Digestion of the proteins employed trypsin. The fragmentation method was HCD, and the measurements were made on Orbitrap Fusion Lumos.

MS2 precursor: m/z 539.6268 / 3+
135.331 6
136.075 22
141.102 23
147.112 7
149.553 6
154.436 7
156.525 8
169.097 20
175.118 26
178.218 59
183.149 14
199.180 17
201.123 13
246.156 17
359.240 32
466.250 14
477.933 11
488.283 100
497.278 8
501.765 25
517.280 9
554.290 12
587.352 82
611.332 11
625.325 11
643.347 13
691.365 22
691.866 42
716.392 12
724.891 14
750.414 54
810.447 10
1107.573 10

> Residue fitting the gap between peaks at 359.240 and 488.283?
gap=129.043; residue=glutamate (E); residue mass=129.043

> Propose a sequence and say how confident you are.
APLDLDK[GG]YVEIAR
ID confidence: confident

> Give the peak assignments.
136.075: imm. Y
141.102: a2
169.097: b2
175.118: y1
246.156: y2
359.240: y3
488.283: y4
554.290: y8^2+
587.352: y5
625.325: b6
724.891: y11^2+
750.414: y6
1107.573: y8

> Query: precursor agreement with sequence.
The mass error is +1.0 ppm, as the calculated m/z is 539.6263.

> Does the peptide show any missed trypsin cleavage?
The peptide contains none.

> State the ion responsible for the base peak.
What appears at m/z 488.283 is y4, namely the last 4 residues (EIAR), charge 1+.

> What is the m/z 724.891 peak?
m/z 724.891 is labelled y11^2+, which refers to the last 11 residues (LDLDKYVEIAR), charge 2+.